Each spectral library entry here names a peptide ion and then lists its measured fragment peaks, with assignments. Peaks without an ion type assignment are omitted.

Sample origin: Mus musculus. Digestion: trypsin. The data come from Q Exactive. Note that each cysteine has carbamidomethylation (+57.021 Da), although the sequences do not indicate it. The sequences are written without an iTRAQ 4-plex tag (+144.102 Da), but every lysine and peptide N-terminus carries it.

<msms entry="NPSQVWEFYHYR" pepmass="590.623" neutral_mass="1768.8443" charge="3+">
<mz_values>110.071 120.081 136.076 145.108 159.092 175.119 259.152 301.129 338.182 425.227 443.237 475.241 553.285 571.296 638.303 670.365 785.373 914.415 1100.494</mz_values>
<intensity_values>42 61 44 62 100 67 39 20 20 18 19 29 22 67 30 49 49 52 35</intensity_values>
<label>"imm(H)" "imm(F)" "imm(Y)" "intact tag" "imm(W)" "y1" "b1" "YH internal" "y2" "b3-H2O" "b3" "y3" "b4-H2O" "b4" "y4" "b5" "y5" "y6" "y7"</label>
</msms>
Confidence in the match: secure, 99%

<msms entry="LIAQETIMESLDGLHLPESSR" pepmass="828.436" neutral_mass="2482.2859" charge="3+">
<mz_values>110.071 145.109 175.119 200.103 223.155 227.102 230.199 251.150 258.193 261.090 308.172 349.183 371.277 442.315 558.252 570.375 575.278 688.362 699.416 782.455 800.465 825.422 895.540 913.545 995.526 1044.591 1110.555 1223.636 1310.675 1439.709</mz_values>
<intensity_values>41 21 19 6 11 6 8 13 24 7 11 16 20 27 13 20 100 35 27 34 27 26 17 10 35 6 19 7 14 8</intensity_values>
<label>"imm(H)" "intact tag" "y1" "AQ internal" "LH-CO internal" "PE internal" "a1" "LH internal" "b1" "ME internal" "GLH internal" "y3" "b2" "b3" "y5-NH3" "b4" "y5" "y6" "b5" "b6-H2O" "b6" "y7" "b7-H2O" "b7" "y9" "b8" "y10" "y11" "y12" "y13"</label>
</msms>
Confidence in the match: secure, 99%